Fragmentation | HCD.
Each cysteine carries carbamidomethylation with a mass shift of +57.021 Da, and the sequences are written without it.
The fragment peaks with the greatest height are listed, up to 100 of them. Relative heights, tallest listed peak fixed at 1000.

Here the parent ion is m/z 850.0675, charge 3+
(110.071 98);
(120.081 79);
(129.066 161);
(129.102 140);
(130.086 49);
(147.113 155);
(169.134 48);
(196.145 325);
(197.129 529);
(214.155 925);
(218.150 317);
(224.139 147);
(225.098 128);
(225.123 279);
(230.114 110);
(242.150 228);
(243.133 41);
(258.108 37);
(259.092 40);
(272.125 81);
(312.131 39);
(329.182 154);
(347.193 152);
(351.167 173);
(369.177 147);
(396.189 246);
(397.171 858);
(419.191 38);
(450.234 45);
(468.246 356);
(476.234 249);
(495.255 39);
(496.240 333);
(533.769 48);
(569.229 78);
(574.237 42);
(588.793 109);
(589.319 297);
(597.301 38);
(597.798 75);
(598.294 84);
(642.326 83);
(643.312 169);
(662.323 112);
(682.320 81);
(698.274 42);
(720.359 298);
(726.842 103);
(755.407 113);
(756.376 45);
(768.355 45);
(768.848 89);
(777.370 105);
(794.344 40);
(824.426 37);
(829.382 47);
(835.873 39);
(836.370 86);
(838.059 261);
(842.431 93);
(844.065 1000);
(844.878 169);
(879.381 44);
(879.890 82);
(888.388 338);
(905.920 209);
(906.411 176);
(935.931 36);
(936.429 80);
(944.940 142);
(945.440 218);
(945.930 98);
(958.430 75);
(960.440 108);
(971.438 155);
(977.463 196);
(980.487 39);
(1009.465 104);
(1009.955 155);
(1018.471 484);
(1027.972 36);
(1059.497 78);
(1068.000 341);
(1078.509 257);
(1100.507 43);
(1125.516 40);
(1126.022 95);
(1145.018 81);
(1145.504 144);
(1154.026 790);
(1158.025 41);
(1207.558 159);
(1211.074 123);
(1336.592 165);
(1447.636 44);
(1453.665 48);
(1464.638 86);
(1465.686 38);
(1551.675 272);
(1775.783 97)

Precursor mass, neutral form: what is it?
(m/z − 1.00728) × 3 = 2547.181 Da.

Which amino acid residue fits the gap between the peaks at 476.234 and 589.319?
A residue mass of 113.084, that of leucine or isoleucine (L/I), matches the observed gap of 113.085.

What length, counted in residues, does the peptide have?
Length: 22 residues.

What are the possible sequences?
{"QIGDVFISHSQEETQEMLEEAK": "99%"}

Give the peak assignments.
110.071 imm(H), 120.081 imm(F), 129.102 y1-H2O, 130.086 y1-NH3, 147.113 y1, 214.155 a2, 218.150 y2, 224.139 b2-H2O, 225.098 internal-SH, 225.123 b2-NH3, 230.114 internal-TQ, 242.150 b2, 243.133 internal-LE, 258.108 internal-QE, 259.092 internal-EE, 272.125 internal-GDV, 312.131 internal-SHS, 329.182 y3-H2O, 347.193 y3, 396.189 b4-H2O, 397.171 b4-NH3, 419.191 internal-GDVF, 476.234 y4, 495.255 b5-H2O, 496.240 b5-NH3, 533.769 b10-H2O++, 589.319 y5, 597.798 b11-H2O++, 598.294 b11-NH3++, 642.326 b6-H2O, 643.312 b6-NH3, 662.323 b12-H2O++, 720.359 y6, 726.842 b13-H2O++, 755.407 b7-H2O, 777.370 b14-H2O++, 835.873 y14-H2O++, 836.370 y14-NH3++, 844.065 precursor-H2O+++, 844.878 y14++, 879.381 y15-H2O++, 879.890 y15-H2O++ 13C, 888.388 y15++, 905.920 b16-H2O++, 906.411 b16-NH3++, 935.931 y16-H2O++, 936.429 y16-NH3++, 944.940 y16++, 945.440 y16++ 13C, 960.440 y8-NH3, 971.438 b17-H2O++, 977.463 y8, 980.487 b9-NH3, 1009.465 y17-H2O++, 1009.955 y17-NH3++, 1018.471 y17++, 1027.972 b18-H2O++, 1059.497 y18-NH3++, 1068.000 y18++, 1078.509 y9, 1125.516 y19++, 1126.022 y19++ 13C, 1145.018 y20-H2O++, 1145.504 y20-NH3++, 1154.026 y20++, 1207.558 y10, 1336.592 y11, 1447.636 y12-NH3, 1453.665 b13-NH3, 1551.675 y13, 1775.783 y15